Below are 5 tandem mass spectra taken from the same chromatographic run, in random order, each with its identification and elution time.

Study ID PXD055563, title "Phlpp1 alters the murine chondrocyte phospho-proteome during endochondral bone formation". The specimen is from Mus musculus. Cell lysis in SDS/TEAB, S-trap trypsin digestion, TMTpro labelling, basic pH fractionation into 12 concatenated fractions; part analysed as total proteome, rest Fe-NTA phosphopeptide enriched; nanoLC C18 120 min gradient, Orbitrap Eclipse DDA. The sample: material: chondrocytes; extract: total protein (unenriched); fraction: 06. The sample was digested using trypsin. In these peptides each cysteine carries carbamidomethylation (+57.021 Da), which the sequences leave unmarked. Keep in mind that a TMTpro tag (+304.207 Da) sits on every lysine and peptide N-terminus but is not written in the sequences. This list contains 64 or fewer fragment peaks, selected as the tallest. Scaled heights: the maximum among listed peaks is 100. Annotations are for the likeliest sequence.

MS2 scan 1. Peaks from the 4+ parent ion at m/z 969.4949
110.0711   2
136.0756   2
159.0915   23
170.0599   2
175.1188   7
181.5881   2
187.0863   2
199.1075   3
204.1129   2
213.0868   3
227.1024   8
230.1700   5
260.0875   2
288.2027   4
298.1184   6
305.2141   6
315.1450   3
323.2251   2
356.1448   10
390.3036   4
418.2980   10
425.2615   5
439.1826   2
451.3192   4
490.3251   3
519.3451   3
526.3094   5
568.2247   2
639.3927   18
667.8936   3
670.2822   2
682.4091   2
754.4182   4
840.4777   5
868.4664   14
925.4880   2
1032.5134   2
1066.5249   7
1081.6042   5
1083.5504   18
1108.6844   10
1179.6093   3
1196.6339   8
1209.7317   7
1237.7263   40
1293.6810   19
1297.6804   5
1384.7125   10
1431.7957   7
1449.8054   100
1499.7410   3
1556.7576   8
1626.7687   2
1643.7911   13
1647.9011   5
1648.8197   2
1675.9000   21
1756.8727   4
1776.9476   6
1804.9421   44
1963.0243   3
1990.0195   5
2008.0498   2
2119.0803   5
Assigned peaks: 175.1188 (y1+) | 288.2027 (y2+) | 425.2615 (y3+) | 526.3094 (y4+) | 639.3927 (y5+) | 754.4182 (y6+) | 868.4664 (y7+) | 1083.5504 (y9+) | 1196.6339 (y10+) | 1297.6804 (y11+) | 1384.7125 (y12+) | 1499.7410 (y13+) | 1556.7576 (y14+) | 1643.7911 (y15+) | 1756.8727 (y16+) | 418.2980 (b1+) | 490.3251 (b3++) | 1108.6844 (b4+) | 1237.7263 (b5+) | 667.8936 (b6++) | 1449.8054 (b7+) | 1675.9000 (b9+) | 1804.9421 (b10+) | 2119.0803 (b12+) | 1066.5249 (y9-NH3+) | 1179.6093 (y10-NH3+) | 1626.7687 (y15-NH3+) | 1431.7957 (b7-H2O+) | 390.3036 (a1+) | 1209.7317 (a5+) | 1647.9011 (a9+) | 1776.9476 (a10+) | 199.1075 (internal EP-CO) | 213.0868 (internal PD) | 227.1024 (internal EP) | 260.0875 (internal SGD) | 315.1450 (internal WQ) | 356.1448 (internal EEP) | 439.1826 (internal EPDP) | 568.2247 (internal PDPEE) | 670.2822 (internal PEEWQ) | 110.0711 (imm H) | 159.0915 (imm W) | 305.2141 (cleaved tag)
First choice: IKEEEPDPEEWQLSGDSTLNTNDLTHLR
Probability correct: 0.99
tR = 94.2 min

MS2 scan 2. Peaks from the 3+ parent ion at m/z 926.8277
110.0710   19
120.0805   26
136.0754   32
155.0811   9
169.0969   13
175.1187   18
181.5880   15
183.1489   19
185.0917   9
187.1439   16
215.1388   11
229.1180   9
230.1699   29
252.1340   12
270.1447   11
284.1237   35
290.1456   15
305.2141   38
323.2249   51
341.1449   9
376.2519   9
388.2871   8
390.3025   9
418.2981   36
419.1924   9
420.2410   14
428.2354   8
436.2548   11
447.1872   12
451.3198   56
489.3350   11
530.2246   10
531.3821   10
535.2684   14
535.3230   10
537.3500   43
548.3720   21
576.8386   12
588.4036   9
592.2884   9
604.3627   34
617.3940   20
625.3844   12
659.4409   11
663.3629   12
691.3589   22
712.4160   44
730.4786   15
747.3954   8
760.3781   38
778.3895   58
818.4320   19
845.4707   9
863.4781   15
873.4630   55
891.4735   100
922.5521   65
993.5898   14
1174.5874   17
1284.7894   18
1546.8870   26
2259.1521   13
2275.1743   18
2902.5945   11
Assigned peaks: 451.3198 (y1+) | 625.3844 (y3+) | 712.4160 (y4+) | 922.5521 (y6+) | 993.5898 (y7+) | 420.2410 (b1+) | 535.2684 (b2+) | 592.2884 (b3+) | 691.3589 (b4+) | 778.3895 (b5+) | 891.4735 (b6+) | 1174.5874 (b9+) | 760.3781 (b5-H2O+) | 873.4630 (b6-H2O+) | 663.3629 (a4+) | 863.4781 (a6+) | 155.0811 (internal PG) | 169.0969 (internal AP) | 284.1237 (internal PGE) | 447.1872 (internal PGEY) | 120.0805 (imm F) | 136.0754 (imm Y) | 305.2141 (cleaved tag)
First choice: DDGVSIPGEYTSFLAPISSSK
Probability correct: 0.99
tR = 112.9 min

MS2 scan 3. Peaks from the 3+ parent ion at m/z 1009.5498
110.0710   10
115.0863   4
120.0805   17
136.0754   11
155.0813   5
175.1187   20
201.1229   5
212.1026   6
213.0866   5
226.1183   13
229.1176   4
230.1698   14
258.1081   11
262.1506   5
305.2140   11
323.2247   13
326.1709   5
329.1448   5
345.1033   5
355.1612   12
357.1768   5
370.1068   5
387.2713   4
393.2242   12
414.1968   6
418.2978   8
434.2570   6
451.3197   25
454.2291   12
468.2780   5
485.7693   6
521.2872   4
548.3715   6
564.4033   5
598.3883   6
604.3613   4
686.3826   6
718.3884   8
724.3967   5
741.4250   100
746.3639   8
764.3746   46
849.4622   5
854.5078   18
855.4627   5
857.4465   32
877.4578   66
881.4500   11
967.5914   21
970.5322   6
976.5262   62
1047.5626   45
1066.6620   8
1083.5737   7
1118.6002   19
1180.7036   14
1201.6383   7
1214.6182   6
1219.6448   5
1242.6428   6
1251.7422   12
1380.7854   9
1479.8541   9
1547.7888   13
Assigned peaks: 175.1187 (y1+) | 387.2713 (y3+) | 741.4250 (y6+) | 854.5078 (y7+) | 967.5914 (y8+) | 1066.6620 (y9+) | 1180.7036 (y10+) | 1251.7422 (y11+) | 1380.7854 (y12+) | 1479.8541 (y13+) | 434.2570 (b1+) | 764.3746 (b5+) | 877.4578 (b6+) | 976.5262 (b7+) | 1047.5626 (b8+) | 1118.6002 (b9+) | 1219.6448 (b10+) | 1547.7888 (b13+) | 724.3967 (y6-NH3+) | 746.3639 (b5-H2O+) | 1201.6383 (b10-H2O+) | 849.4622 (a6+) | 201.1229 (internal EV-CO) | 226.1183 (internal PQ) | 229.1176 (internal EV) | 258.1081 (internal QE) | 329.1448 (internal AQE) | 355.1612 (internal PQE) | 357.1768 (internal QEV) | 414.1968 (internal VEAN) | 454.2291 (internal PQEV) | 305.2140 (cleaved tag)
First choice: EGGSEIVAATAQEVEANVLIPQEVLR
Probability correct: 0.99
tR = 125.0 min

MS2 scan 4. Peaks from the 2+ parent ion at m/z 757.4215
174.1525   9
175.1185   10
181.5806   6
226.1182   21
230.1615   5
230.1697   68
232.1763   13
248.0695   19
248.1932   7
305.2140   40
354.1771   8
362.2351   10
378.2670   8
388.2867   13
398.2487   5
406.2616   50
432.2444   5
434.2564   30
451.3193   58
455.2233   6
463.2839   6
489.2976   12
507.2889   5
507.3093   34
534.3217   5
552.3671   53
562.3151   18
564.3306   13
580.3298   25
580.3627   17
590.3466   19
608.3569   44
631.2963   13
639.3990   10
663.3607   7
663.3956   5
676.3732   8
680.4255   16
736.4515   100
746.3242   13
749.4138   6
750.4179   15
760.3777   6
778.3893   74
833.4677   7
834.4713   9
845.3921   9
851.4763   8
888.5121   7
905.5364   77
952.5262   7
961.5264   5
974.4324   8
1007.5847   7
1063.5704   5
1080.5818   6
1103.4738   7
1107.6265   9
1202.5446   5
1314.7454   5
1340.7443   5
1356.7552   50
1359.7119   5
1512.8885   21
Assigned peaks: 451.3193 (y1+) | 552.3671 (y2+) | 639.3990 (y3+) | 736.4515 (y4+) | 851.4763 (y5+) | 952.5262 (y6+) | 1080.5818 (y7+) | 434.2564 (b1+) | 562.3151 (b2+) | 663.3607 (b3+) | 778.3893 (b4+) | 833.4677 (y5-H2O+) | 760.3777 (b4-H2O+) | 406.2616 (a1+) | 534.3217 (a2+) | 305.2140 (cleaved tag)
First choice: EQTDPSTK
Probability correct: 0.99
Further peaks fit a co-eluting peptide: TTTPQQTK (2+, m/z 756.95): 507.3093 (b2+) | 608.3569 (b3+) | 680.4255 (y3+) | 905.5364 (y5+) | 961.5264 (b6+) | 1107.6265 (y7+)
tR = 35.2 min

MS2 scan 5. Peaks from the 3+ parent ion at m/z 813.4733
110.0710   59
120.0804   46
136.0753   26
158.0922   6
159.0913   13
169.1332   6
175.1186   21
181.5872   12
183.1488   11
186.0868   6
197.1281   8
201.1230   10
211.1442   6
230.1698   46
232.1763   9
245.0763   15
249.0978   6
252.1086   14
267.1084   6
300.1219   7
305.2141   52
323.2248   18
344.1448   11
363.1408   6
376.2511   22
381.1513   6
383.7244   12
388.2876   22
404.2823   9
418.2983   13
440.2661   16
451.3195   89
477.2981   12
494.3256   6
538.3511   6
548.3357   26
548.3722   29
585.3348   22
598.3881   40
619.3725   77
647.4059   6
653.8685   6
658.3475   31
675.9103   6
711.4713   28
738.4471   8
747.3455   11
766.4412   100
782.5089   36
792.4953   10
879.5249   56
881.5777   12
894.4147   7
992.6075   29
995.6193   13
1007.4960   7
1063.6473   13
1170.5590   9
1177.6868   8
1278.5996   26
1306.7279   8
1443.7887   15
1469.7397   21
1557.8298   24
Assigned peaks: 451.3195 (y1+) | 598.3881 (y2+) | 711.4713 (y3+) | 782.5089 (y4+) | 881.5777 (y5+) | 995.6193 (y6+) | 376.2511 (b1+) | 477.2981 (b2+) | 548.3357 (b3+) | 619.3725 (b4+) | 766.4412 (b5+) | 879.5249 (b6+) | 992.6075 (b7+) | 1063.6473 (b8+) | 1177.6868 (b9+) | 1306.7279 (b10+) | 1443.7887 (b11+) | 1557.8298 (b12+) | 738.4471 (a5+) | 158.0922 (internal AN-CO) | 186.0868 (internal AN) | 249.0978 (internal EH-H2O) | 252.1086 (internal HN) | 267.1084 (internal EH) | 363.1408 (internal NEH-H2O) | 381.1513 (internal NEH) | 110.0710 (imm H) | 120.0804 (imm F) | 305.2141 (cleaved tag)
First choice: ATAAFILANEHNVALFK
Probability correct: 0.99
tR = 108.0 min